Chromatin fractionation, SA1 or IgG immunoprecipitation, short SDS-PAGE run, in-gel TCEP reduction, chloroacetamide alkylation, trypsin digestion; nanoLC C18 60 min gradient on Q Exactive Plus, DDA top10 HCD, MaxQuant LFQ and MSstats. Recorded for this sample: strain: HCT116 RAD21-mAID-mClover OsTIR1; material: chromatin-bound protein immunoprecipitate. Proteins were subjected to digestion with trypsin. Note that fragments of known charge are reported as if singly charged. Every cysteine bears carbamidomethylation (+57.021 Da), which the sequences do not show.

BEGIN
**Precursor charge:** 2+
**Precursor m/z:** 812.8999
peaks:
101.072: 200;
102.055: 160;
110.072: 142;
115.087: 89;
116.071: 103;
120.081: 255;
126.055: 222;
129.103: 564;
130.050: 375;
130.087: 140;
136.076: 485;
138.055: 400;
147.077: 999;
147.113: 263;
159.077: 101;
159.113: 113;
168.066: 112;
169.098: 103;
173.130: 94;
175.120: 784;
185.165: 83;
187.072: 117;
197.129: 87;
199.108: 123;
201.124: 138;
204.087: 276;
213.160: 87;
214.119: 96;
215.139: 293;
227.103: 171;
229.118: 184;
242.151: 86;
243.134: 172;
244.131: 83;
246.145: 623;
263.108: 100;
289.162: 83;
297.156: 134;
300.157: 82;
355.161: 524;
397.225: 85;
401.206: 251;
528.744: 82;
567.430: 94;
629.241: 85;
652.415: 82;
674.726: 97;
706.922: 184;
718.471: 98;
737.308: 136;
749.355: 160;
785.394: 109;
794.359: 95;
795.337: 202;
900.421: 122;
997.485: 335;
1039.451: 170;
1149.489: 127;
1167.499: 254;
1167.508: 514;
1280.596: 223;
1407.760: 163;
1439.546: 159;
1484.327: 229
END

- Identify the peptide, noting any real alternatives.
  1. TGIEHGAM[+15.9949]PEQIVVQ: 95%

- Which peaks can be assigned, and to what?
  147.08 y1
246.15 y2
159.08 b2
401.21 b4
1039.45 b10
1167.51 b11
1280.60 b12
130.05 y1-NH3
229.12 y2-NH3
749.36 b8-CH4SO
300.16 GIE internal
355.16 PEQ internal
101.07 immonium Q
102.06 immonium E
110.07 immonium H

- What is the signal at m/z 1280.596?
  The signal at m/z 1280.596 is annotated b12: the first 12 residues (TGIEHGAMPEQI), charge 1+.

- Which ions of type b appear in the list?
  b2, b4, b10, b11 and b12.

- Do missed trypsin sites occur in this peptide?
  Zero missed sites.